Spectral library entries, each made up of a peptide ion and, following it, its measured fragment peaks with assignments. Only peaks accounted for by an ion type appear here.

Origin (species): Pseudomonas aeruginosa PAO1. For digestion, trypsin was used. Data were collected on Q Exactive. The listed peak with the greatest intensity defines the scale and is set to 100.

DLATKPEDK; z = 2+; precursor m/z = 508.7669
- mz: 84.0812; rel_int: 9; label: immonium K-NH3
- mz: 86.0969; rel_int: 8; label: immonium L/I
- mz: 88.0398; rel_int: 2; label: a1
- mz: 129.1024; rel_int: 23; label: y1-H2O
- mz: 130.0866; rel_int: 7; label: y1-NH3
- mz: 147.1129; rel_int: 11; label: y1
- mz: 173.0922; rel_int: 5; label: internal AT
- mz: 201.1234; rel_int: 100; label: a2
- mz: 227.1033; rel_int: 1; label: internal PE
- mz: 229.1182; rel_int: 48; label: b2
- mz: 230.1504; rel_int: 6; label: internal TK
- mz: 262.1400; rel_int: 21; label: y2
- mz: 300.1544; rel_int: 11; label: b3
- mz: 308.6685; rel_int: 2; label: y5^2+
- mz: 342.1271; rel_int: 2; label: internal PED
- mz: 355.1958; rel_int: 2; label: internal KPE
- mz: 359.1916; rel_int: 5; label: y6^2+
- mz: 383.1926; rel_int: 1; label: b4-H2O
- mz: 394.7115; rel_int: 20; label: y7^2+
- mz: 401.2022; rel_int: 6; label: b4
- mz: 451.2522; rel_int: 7; label: y8^2+
- mz: 470.2240; rel_int: 6; label: y4-H2O
- mz: 488.2356; rel_int: 45; label: y4
- mz: 499.7642; rel_int: 8; label: p-H2O^2+
- mz: 511.2928; rel_int: 1; label: b5-H2O
- mz: 616.3288; rel_int: 10; label: y5
- mz: 717.3771; rel_int: 17; label: y6
- mz: 770.4078; rel_int: 2; label: y7-H2O
- mz: 788.4174; rel_int: 29; label: y7
Certainty: very strong, 99%

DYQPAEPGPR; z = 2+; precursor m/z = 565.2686
- mz: 84.0450; rel_int: 21; label: immonium E-H2O
- mz: 88.0401; rel_int: 8; label: a1
- mz: 101.0715; rel_int: 47; label: immonium Q
- mz: 136.0753; rel_int: 7; label: immonium Y
- mz: 155.0812; rel_int: 2; label: internal PG
- mz: 175.1190; rel_int: 10; label: y1
- mz: 201.0873; rel_int: 4; label: internal AE
- mz: 251.1025; rel_int: 56; label: a2
- mz: 279.0988; rel_int: 11; label: b2
- mz: 292.1309; rel_int: 3; label: internal YQ
- mz: 298.1406; rel_int: 4; label: internal PAE
- mz: 362.1931; rel_int: 7; label: y7^2+
- mz: 407.1552; rel_int: 4; label: b3
- mz: 409.2197; rel_int: 2; label: y4-NH3
- mz: 417.2187; rel_int: 14; label: y8-H2O^2+
- mz: 426.2472; rel_int: 36; label: y4
- mz: 555.2859; rel_int: 3; label: y5
- mz: 626.3258; rel_int: 4; label: y6
- mz: 723.3796; rel_int: 100; label: y7
- mz: 834.4153; rel_int: 8; label: y8-NH3
- mz: 851.4337; rel_int: 4; label: y8
Certainty: very strong, 99%

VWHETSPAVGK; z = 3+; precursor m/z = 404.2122
- mz: 84.0449; rel_int: 9; label: immonium E-H2O
- mz: 84.0814; rel_int: 45; label: immonium K-NH3
- mz: 110.0715; rel_int: 82; label: immonium H
- mz: 129.1023; rel_int: 100; label: y1-H2O
- mz: 130.0865; rel_int: 20; label: y1-NH3
- mz: 147.1129; rel_int: 59; label: y1
- mz: 186.1240; rel_int: 10; label: y2-H2O
- mz: 187.1073; rel_int: 8; label: y2-NH3
- mz: 204.1340; rel_int: 69; label: y2
- mz: 228.1333; rel_int: 19; label: internal AVG
- mz: 236.1505; rel_int: 48; label: y5^2+
- mz: 303.2029; rel_int: 40; label: y3
- mz: 374.2378; rel_int: 34; label: y4
- mz: 423.2144; rel_int: 7; label: b3
- mz: 463.2403; rel_int: 20; label: y9^2+
- mz: 471.2923; rel_int: 56; label: y5
- mz: 547.7734; rel_int: 8; label: y10-NH3^2+
- mz: 556.2818; rel_int: 8; label: y10^2+
- mz: 740.3394; rel_int: 6; label: b6
- mz: 788.4083; rel_int: 7; label: y8
Certainty: very strong, 99%

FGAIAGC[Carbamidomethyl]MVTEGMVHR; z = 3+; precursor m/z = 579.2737
- mz: 120.0808; rel_int: 100; label: immonium F
- mz: 129.0658; rel_int: 2; label: internal GA
- mz: 133.0430; rel_int: 7; label: immonium C(cam)
- mz: 157.1335; rel_int: 12; label: internal AI-CO
- mz: 175.1191; rel_int: 24; label: y1
- mz: 177.1024; rel_int: 9; label: a2
- mz: 185.1284; rel_int: 4; label: internal AI
- mz: 205.0967; rel_int: 43; label: b2
- mz: 218.0595; rel_int: 5; label: internal GC[Carbamidomethyl]
- mz: 231.1136; rel_int: 4; label: internal MV
- mz: 242.1498; rel_int: 8; label: internal GAI
- mz: 276.1339; rel_int: 37; label: b3
- mz: 289.0965; rel_int: 10; label: internal AGC[Carbamidomethyl]
- mz: 312.1774; rel_int: 11; label: y2
- mz: 313.1847; rel_int: 3; label: internal GAIA
- mz: 349.1001; rel_int: 3; label: internal GC[Carbamidomethyl]M
- mz: 411.2455; rel_int: 8; label: y3
- mz: 415.2037; rel_int: 2; label: y7^2+
- mz: 420.1353; rel_int: 4; label: internal AGC[Carbamidomethyl]M
- mz: 530.2580; rel_int: 3; label: y9^2+
- mz: 542.2851; rel_int: 3; label: y4
- mz: 599.3077; rel_int: 33; label: y5
- mz: 638.7827; rel_int: 4; label: y11^2+
- mz: 674.3012; rel_int: 9; label: y12^2+
- mz: 677.3109; rel_int: 3; label: b7
- mz: 728.3481; rel_int: 19; label: y6
- mz: 829.3971; rel_int: 61; label: y7
- mz: 928.4540; rel_int: 30; label: y8
- mz: 1059.5090; rel_int: 23; label: y9
- mz: 1276.5637; rel_int: 12; label: y11
- mz: 1347.5988; rel_int: 7; label: y12
Certainty: very strong, 99%

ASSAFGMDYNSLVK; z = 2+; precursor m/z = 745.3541
- mz: 104.0528; rel_int: 4; label: immonium M
- mz: 120.0809; rel_int: 37; label: immonium F
- mz: 129.1024; rel_int: 6; label: y1-H2O
- mz: 130.0861; rel_int: 5; label: y1-NH3
- mz: 131.0816; rel_int: 14; label: a2
- mz: 141.0658; rel_int: 4; label: b2-H2O
- mz: 147.1132; rel_int: 11; label: y1
- mz: 159.0766; rel_int: 17; label: b2
- mz: 191.1173; rel_int: 7; label: internal AF-CO
- mz: 201.1237; rel_int: 1; label: internal SL
- mz: 205.0969; rel_int: 4; label: internal FG
- mz: 219.1127; rel_int: 7; label: internal AF
- mz: 228.0979; rel_int: 52; label: b3-H2O
- mz: 246.1084; rel_int: 11; label: b3
- mz: 246.1807; rel_int: 7; label: y2
- mz: 288.1353; rel_int: 7; label: internal SAF-H2O
- mz: 289.1491; rel_int: 4; label: a4
- mz: 299.1350; rel_int: 34; label: b4-H2O
- mz: 306.1449; rel_int: 4; label: internal SAF
- mz: 317.1463; rel_int: 10; label: b4
- mz: 359.2653; rel_int: 2; label: y3
- mz: 393.1794; rel_int: 2; label: internal SSAF
- mz: 436.2166; rel_int: 7; label: a5
- mz: 446.2025; rel_int: 2; label: b5-H2O
- mz: 446.2976; rel_int: 10; label: y4
- mz: 451.1643; rel_int: 4; label: internal FGMD
- mz: 464.2130; rel_int: 4; label: b5
- mz: 480.1758; rel_int: 1; label: internal DYNS
- mz: 560.3394; rel_int: 11; label: y5
- mz: 587.2797; rel_int: 2; label: y10^2+
- mz: 657.3134; rel_int: 2; label: y12-H2O^2+
- mz: 723.4030; rel_int: 19; label: y6
- mz: 838.4313; rel_int: 31; label: y7
- mz: 969.4712; rel_int: 23; label: y8
- mz: 1008.4810; rel_int: 1; label: y9-H2O
- mz: 1009.4622; rel_int: 2; label: y9-NH3
- mz: 1026.4927; rel_int: 100; label: y9
- mz: 1173.5603; rel_int: 55; label: y10
- mz: 1244.6084; rel_int: 9; label: y11
Certainty: very strong, 99%